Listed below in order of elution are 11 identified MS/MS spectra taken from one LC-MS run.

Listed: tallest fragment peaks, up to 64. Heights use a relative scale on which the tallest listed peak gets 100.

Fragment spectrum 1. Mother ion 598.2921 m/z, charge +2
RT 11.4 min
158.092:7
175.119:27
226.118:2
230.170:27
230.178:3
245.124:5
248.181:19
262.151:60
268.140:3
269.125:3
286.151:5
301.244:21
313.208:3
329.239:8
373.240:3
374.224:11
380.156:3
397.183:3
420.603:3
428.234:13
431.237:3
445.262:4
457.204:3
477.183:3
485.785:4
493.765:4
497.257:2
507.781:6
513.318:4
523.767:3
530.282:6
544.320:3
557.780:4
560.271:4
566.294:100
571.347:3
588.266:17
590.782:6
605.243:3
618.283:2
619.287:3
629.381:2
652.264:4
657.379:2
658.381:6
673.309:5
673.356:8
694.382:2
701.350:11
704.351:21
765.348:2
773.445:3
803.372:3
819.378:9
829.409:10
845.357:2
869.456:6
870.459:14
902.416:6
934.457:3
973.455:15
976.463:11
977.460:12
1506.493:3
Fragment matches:
y1+ 175.119
y3+ 431.237
y4+ 544.320
y5+ 704.351
y6+ 819.378
b3+ 652.264
b4+ 765.348
y1-NH3+ 158.092
y2-NH3+ 286.151
b2-CH4SO+ 428.234
b3-CH4SO+ 588.266
b4-CH4SO+ 701.350
b5-CH4SO+ 829.409
precursor-CH4SO++ 566.294
tag ion 230.170
ID: [+229.1629]-M[+15.9949]DC[+57.0215]IQQR (90%)
Mods: a TMT 6/10/11-plex tag on the N-terminus, oxidation on M1 and carbamidomethylation on C3; Molecular formula: C44[13C]4H83N14[15N]O16S2

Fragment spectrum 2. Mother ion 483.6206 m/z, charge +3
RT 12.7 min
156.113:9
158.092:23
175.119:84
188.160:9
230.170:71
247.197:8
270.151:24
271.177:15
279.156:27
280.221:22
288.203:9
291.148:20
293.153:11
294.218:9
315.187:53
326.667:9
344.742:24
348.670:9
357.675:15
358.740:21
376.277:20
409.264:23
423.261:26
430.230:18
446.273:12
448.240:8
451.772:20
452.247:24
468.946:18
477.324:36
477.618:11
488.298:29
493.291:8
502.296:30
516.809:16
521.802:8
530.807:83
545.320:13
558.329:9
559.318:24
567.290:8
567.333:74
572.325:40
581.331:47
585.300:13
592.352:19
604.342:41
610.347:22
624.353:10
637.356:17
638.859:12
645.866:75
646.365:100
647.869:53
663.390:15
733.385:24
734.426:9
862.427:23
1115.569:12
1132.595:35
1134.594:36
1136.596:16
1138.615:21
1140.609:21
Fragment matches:
y1+ 175.119
y2+ 288.203
y4+ 446.273
y6+ 604.342
y7+ 733.385
y8+ 862.427
b1++ 294.218
b2++ 358.740
b3++ 423.261
b4++ 451.772
b5++ 502.296
b6++ 530.807
b7++ 581.331
y1-NH3+ 158.092
y2-NH3+ 271.177
b5-H2O++ 493.291
b6-H2O++ 521.802
b7-H2O++ 572.325
precursor-H2O+++ 477.618
tag ion 230.170
ID: [+229.1629]-K[+229.1629]EEGTGTLR (99%)
Mods: a TMT 6/10/11-plex tag on the N-terminus and a TMT 6/10/11-plex tag on K1; Molecular formula: C56[13C]8H111N15[15N]2O20

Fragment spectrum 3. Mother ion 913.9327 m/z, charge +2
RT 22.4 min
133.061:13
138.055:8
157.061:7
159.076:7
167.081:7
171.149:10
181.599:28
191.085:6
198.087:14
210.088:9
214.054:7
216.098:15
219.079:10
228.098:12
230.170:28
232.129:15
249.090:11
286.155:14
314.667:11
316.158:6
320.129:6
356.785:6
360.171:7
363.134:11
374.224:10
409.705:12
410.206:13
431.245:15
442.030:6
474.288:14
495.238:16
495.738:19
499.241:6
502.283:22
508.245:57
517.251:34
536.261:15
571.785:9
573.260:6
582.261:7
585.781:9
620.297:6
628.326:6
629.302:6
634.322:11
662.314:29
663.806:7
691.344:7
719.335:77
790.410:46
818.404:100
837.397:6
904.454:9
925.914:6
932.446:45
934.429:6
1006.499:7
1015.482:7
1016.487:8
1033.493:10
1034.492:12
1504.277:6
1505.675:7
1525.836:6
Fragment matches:
y1+ 133.061
y2+ 232.129
b2+ 374.224
b3+ 431.245
b4+ 502.283
b5+ 662.314
b6+ 719.335
b7+ 818.404
b8+ 932.446
b9+ 1033.493
b9-H2O+ 1015.482
a4+ 474.288
a5+ 634.322
a6+ 691.344
a7+ 790.410
a8+ 904.454
int. SGA-H2O 198.087
int. SGA 216.098
int. TM[+15.9949]A 320.129
int. NTM[+15.9949] 363.134
tag ion 230.170
b9-H2O+ 13C 1016.487
b9+ 13C 1034.492
ID: [+229.1629]-GSGAC[+57.0215]GVNTM[+15.9949]ASSAVVN (99%)
Mods: a TMT 6/10/11-plex tag on the N-terminus, carbamidomethylation on C5 and oxidation on M10; Molecular formula: C69[13C]4H124N21[15N]O28S2

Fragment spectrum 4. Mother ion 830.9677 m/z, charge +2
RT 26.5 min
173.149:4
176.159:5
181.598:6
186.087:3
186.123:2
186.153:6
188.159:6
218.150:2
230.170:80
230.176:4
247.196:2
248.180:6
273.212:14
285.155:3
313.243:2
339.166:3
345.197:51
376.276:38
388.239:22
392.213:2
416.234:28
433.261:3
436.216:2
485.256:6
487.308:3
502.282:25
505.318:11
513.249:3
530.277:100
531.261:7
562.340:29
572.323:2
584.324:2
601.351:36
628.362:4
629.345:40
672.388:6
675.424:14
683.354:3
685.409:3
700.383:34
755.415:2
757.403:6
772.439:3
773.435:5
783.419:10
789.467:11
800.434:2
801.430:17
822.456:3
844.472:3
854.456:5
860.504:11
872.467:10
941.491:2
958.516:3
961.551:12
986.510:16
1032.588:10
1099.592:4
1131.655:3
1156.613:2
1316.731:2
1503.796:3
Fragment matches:
y1+ 376.276
y2+ 505.318
y3+ 562.340
y4+ 675.424
y5+ 789.467
y6+ 860.504
y7+ 961.551
y8+ 1032.588
y9+ 1131.655
y11+ 1316.731
b1+ 345.197
b2+ 416.234
b3+ 530.277
b4+ 629.345
b5+ 700.383
b6+ 801.430
b7+ 872.467
b8+ 986.510
b9+ 1099.592
b10+ 1156.613
y2-H2O+ 487.308
y5-NH3+ 772.439
b3-NH3+ 513.249
b5-NH3+ 683.354
b6-H2O+ 783.419
b7-H2O+ 854.456
a2+ 388.239
a3+ 502.282
a4+ 601.351
a5+ 672.388
a6+ 773.435
a7+ 844.472
a8+ 958.516
precursor-NH3++ 822.456
int. AN 186.087
int. ANV 285.155
tag ion 230.170
ID: [+229.1629]-DANVATANLGEK[+229.1629] (99%)
Mods: a TMT 6/10/11-plex tag on the N-terminus and a TMT 6/10/11-plex tag on K12; Molecular formula: C65[13C]8H123N17[15N]2O24

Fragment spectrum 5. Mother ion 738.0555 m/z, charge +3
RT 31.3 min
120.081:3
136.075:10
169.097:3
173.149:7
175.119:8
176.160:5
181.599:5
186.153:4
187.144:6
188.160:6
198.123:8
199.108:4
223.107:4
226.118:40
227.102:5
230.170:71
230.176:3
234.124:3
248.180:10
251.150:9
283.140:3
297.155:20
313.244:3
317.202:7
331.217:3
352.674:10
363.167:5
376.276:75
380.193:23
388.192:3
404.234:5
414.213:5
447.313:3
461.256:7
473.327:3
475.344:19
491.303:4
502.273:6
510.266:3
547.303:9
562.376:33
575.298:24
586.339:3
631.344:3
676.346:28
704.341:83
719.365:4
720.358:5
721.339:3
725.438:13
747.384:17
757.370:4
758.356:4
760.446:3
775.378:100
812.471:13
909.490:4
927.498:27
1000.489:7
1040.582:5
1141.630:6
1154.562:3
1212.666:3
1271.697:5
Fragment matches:
y1+ 376.276
y2+ 475.344
y3+ 562.376
y4+ 725.438
y5+ 812.471
y6+ 927.498
y7+ 1040.582
y8+ 1141.630
y9+ 1212.666
b1+ 317.202
b2+ 404.234
b3+ 461.256
b4+ 575.298
b5+ 704.341
b6+ 775.378
b8+ 1000.489
y6-H2O+ 909.490
b6-H2O+ 757.370
b6-NH3+ 758.356
b10-H2O+ 1154.562
a4+ 547.303
a5+ 676.346
a6+ 747.384
int. AP 169.097
int. PQ-CO 198.123
int. PQ 226.118
int. APQ 297.155
Y immonium 136.075
tag ion 230.170
ID: [+229.1629]-SSGNEAPQATIDSYSVK[+229.1629] (99%)
Mods: a TMT 6/10/11-plex tag on the N-terminus and a TMT 6/10/11-plex tag on K17; Molecular formula: C89[13C]8H156N22[15N]2O34

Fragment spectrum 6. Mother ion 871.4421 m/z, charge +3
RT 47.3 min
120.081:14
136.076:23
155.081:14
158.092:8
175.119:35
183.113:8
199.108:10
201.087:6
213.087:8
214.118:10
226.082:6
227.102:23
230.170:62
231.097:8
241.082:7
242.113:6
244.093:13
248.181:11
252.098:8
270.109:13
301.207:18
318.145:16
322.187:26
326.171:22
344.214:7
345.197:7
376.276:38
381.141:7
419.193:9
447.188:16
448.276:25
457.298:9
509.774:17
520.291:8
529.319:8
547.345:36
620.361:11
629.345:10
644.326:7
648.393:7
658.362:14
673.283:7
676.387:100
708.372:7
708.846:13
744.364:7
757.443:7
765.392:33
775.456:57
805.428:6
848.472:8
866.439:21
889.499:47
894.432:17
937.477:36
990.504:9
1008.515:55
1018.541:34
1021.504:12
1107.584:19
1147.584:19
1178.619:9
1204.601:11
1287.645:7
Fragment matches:
y1+ 175.119
y4+ 520.291
y6+ 708.372
y7+ 765.392
y8+ 866.439
y9+ 937.477
y10+ 1008.515
y11+ 1107.584
y12+ 1178.619
b1+ 301.207
b2+ 448.276
b3+ 547.345
b4+ 676.387
b5+ 775.456
b6+ 889.499
b7+ 1018.541
b8+ 1147.584
b9+ 1204.601
y1-NH3+ 158.092
y10-H2O+ 990.504
b5-H2O+ 757.443
b10-H2O+ 1287.645
a4+ 648.393
int. EA 201.087
int. TE-H2O 213.087
int. VN 214.118
int. NE-H2O 226.082
int. TE 231.097
int. NE 244.093
F immonium 120.081
tag ion 230.170
ID: [+229.1629]-AFVEVNEEGTEAVAATGSTITMR (99%)
Mods: a TMT 6/10/11-plex tag on the N-terminus; Molecular formula: C108[13C]4H183N28[15N]O40S

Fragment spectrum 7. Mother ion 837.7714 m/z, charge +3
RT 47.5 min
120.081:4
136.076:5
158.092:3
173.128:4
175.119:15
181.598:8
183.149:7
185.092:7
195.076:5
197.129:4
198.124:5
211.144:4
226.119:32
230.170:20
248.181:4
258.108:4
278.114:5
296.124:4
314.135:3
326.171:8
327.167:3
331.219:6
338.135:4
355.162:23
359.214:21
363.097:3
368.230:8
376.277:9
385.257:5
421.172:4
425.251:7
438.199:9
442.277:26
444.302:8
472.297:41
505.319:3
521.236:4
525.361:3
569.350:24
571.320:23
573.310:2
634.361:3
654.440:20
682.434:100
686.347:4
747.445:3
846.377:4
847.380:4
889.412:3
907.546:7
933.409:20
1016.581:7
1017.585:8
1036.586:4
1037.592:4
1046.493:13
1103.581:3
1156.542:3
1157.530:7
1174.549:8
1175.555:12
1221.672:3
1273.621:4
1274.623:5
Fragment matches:
y1+ 175.119
y3+ 385.257
y4+ 442.277
y5+ 571.320
y6+ 686.347
y7+ 846.377
y8+ 933.409
y9+ 1046.493
y10+ 1174.549
y11+ 1273.621
b1+ 359.214
b2+ 472.297
b3+ 569.350
b4+ 682.434
b6+ 907.546
b7+ 1036.586
y1-NH3+ 158.092
y3-NH3+ 368.230
y4-NH3+ 425.251
y10-H2O+ 1156.542
y10-NH3+ 1157.530
a1+ 331.219
a2+ 444.302
a4+ 654.440
int. LP-CO 183.149
int. PQ-CO 198.124
int. LP 211.144
int. PQ 226.119
int. QE 258.108
int. PQE 355.162
int. SC[+57.0215]D 363.097
tag ion 230.170
y7+ 13C 847.380
b7+ 13C 1037.592
y10+ 13C 1175.555
y11+ 13C 1274.623
ID: [+229.1629]-ELPLPQETTVQLSC[+57.0215]DEGPLR (99%)
Mods: a TMT 6/10/11-plex tag on the N-terminus and carbamidomethylation on C14; Molecular formula: C105[13C]4H180N27[15N]O37S

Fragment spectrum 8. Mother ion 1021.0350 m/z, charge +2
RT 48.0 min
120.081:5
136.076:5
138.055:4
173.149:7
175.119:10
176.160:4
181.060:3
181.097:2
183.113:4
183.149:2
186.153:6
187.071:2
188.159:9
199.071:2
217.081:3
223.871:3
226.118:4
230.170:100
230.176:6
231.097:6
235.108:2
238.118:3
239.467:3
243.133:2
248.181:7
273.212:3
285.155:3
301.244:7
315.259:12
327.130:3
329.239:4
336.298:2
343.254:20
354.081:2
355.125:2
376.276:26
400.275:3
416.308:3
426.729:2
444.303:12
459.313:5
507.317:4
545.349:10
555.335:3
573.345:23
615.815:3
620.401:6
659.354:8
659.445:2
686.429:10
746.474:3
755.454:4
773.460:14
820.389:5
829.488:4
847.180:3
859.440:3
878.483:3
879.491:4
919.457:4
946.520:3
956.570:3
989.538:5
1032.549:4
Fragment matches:
y1+ 376.276
y2+ 507.317
y3+ 620.401
y5+ 878.483
b1+ 343.254
b2+ 444.303
b3+ 573.345
b4+ 686.429
b5+ 773.460
b3-H2O+ 555.335
b5-H2O+ 755.454
a1+ 315.259
a2+ 416.308
a3+ 545.349
tag ion 230.170
ID: [+229.1629]-LTELSM[+15.9949]QDEELMK[+229.1629] (99%)
Mods: a TMT 6/10/11-plex tag on the N-terminus, oxidation on M6 and a TMT 6/10/11-plex tag on K13; Molecular formula: C81[13C]8H151N17[15N]2O30S2

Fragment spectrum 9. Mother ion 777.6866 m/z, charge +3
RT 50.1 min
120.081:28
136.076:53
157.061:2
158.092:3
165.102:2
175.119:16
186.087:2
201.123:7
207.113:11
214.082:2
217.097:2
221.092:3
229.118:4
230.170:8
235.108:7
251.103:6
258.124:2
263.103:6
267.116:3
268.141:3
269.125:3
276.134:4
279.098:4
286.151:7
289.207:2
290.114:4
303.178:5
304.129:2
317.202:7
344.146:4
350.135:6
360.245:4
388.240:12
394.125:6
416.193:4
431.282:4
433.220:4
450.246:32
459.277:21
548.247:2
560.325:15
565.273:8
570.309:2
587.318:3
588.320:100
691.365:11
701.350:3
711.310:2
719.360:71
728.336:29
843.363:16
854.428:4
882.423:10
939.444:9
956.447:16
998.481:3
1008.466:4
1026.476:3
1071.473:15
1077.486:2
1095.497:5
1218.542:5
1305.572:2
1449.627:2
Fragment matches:
y1+ 175.119
y2+ 303.178
y3+ 450.246
y4+ 565.273
y5+ 728.336
y6+ 843.363
y7+ 956.447
y8+ 1071.473
y9+ 1218.542
y10+ 1305.572
y12+ 1449.627
b1+ 317.202
b2+ 388.240
b3+ 459.277
b4+ 588.320
b5+ 719.360
b6+ 882.423
b7+ 939.444
b8+ 1026.476
y1-NH3+ 158.092
y2-NH3+ 286.151
y3-NH3+ 433.220
y4-NH3+ 548.247
y5-NH3+ 711.310
b4-H2O+ 570.309
b5-H2O+ 701.350
b8-H2O+ 1008.466
b9-H2O+ 1095.497
a1+ 289.207
a2+ 360.245
a3+ 431.282
a4+ 560.325
a5+ 691.365
a6+ 854.428
a8+ 998.481
int. DL-CO 201.123
int. SF-CO 207.113
int. SF-H2O 217.097
int. YG 221.092
int. DL 229.118
int. SF 235.108
int. DY-CO 251.103
int. FD 263.103
int. FQ 276.134
int. DY 279.098
int. DLD 344.146
int. SFD 350.135
int. DYD 394.125
F immonium 120.081
Y immonium 136.076
tag ion 230.170
ID: [+229.1629]-SAAEMYGSSFDLDYDFQR (99%)
Mods: a TMT 6/10/11-plex tag on the N-terminus; Molecular formula: C100[13C]4H148N23[15N]O35S

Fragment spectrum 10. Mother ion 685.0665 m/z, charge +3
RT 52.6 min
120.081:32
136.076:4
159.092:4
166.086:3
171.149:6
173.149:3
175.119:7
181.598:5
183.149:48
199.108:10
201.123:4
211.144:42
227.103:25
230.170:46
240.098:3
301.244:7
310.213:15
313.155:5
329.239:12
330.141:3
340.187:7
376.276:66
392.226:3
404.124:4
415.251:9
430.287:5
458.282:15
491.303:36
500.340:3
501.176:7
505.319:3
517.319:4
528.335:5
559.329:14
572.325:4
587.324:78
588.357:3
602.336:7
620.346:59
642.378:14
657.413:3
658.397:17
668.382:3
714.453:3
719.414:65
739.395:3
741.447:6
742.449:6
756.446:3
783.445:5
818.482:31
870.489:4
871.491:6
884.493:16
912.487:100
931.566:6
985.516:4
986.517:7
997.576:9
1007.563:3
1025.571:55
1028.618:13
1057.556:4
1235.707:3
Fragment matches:
y1+ 376.276
y2+ 491.303
y3+ 620.346
y4+ 719.414
y5+ 818.482
y6+ 931.566
y7+ 1028.618
b1+ 329.239
b2+ 458.282
b3+ 587.324
b5+ 783.445
b6+ 912.487
b7+ 1025.571
b9+ 1235.707
y3-H2O+ 602.336
b4-H2O+ 668.382
b7-H2O+ 1007.563
a1+ 301.244
a2+ 430.287
a3+ 559.329
a6+ 884.493
a7+ 997.576
int. LP-CO 183.149
int. PE-CO 199.108
int. LP 211.144
int. PE 227.103
int. PLV 310.213
int. PEL 340.187
tag ion 230.170
ID: [+229.1629]-VEEVPELPLVVEDK[+229.1629] (99%)
Mods: a TMT 6/10/11-plex tag on the N-terminus and a TMT 6/10/11-plex tag on K14; Molecular formula: C88[13C]8H159N17[15N]2O29

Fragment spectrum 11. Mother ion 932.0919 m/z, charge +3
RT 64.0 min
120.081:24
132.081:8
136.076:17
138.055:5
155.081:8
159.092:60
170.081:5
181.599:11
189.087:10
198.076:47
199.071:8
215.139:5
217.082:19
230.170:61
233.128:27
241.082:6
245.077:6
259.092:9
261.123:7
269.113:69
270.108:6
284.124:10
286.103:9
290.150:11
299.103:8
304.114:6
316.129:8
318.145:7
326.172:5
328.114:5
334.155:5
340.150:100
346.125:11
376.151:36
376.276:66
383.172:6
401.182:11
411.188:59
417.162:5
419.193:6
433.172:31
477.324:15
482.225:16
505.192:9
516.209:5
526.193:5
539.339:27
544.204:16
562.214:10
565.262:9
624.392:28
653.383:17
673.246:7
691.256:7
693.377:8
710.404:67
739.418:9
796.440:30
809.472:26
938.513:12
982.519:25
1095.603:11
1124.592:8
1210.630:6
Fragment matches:
y1+ 376.276
y2+ 539.339
y3+ 653.383
y4+ 710.404
y5+ 809.472
y6+ 938.513
y7+ 1124.592
b3+ 284.124
b5+ 562.214
b6+ 691.256
y4-NH3+ 693.377
b5-H2O+ 544.204
b6-H2O+ 673.246
int. TDS-H2O 286.103
int. TDS 304.114
int. GPY 318.145
int. SEE-H2O 328.114
int. SEE 346.125
int. PYD 376.151
int. EASE 417.162
int. GPYD 433.172
int. PYDE 505.192
F immonium 120.081
Y immonium 136.076
W immonium 159.092
tag ion 230.170
ID: [+42.0106]-SGPYDEASEEITDSFWEVGNYK[+229.1629] (90%)
Mods: acetylation on the N-terminus and a TMT 6/10/11-plex tag on K22; Molecular formula: C122[13C]4H177N26[15N]O45

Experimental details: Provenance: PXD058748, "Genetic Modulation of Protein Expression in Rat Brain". The specimen is from Rattus norvegicus. The sample: material: whole brain. Protein cleavage by trypsin. Fragment spectra were generated by HCD and measured on Orbitrap Fusion.